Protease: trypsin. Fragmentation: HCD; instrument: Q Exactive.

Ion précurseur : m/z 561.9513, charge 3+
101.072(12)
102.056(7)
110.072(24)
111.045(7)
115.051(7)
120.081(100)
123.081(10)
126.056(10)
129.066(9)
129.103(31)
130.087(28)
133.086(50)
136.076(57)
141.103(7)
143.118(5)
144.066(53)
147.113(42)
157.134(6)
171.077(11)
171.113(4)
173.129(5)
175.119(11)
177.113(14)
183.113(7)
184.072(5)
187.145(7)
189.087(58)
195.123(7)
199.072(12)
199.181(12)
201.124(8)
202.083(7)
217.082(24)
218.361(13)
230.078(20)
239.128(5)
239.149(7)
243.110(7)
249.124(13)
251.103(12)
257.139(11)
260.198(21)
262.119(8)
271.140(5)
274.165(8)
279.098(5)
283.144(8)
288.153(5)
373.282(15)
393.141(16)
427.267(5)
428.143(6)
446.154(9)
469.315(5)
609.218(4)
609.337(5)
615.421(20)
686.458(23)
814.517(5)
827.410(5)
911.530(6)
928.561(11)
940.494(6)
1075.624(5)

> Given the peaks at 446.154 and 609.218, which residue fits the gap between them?
The difference is 163.064, which corresponds to tyrosine (Y), residue mass 163.063.

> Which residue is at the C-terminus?
Lysine (K).

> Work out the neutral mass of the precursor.
The m/z less the proton mass (1.00728), all multiplied by 3, is 1682.832 Da.

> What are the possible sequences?
DTNDYFNQAK(+114.04)ILK (high)

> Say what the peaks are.
101.072 imm Q; 120.081 imm F; 129.103 y1-H2O; 130.087 y1-NH3; 136.076 imm Y; 147.113 y1; 187.145 y3++; 189.087 a2; 199.072 b2-H2O; 202.083 ND-CO internal; 217.082 b2; 230.078 ND internal; 243.110 NQ internal; 251.103 DY-CO internal; 260.198 y2; 262.119 FN internal; 279.098 DY internal; 373.282 y3; 393.141 NDY internal; 427.267 AK(+114.04)I internal; 428.143 b4-H2O; 446.154 b4; 469.315 K(+114.04)IL internal; 609.218 b5; 615.421 y4; 686.458 y5; 814.517 y6; 911.530 y7-NH3; 928.561 y7; 1075.624 y8

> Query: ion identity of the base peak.
Peak m/z 120.081 -> imm F: the immonium ion of phenylalanine.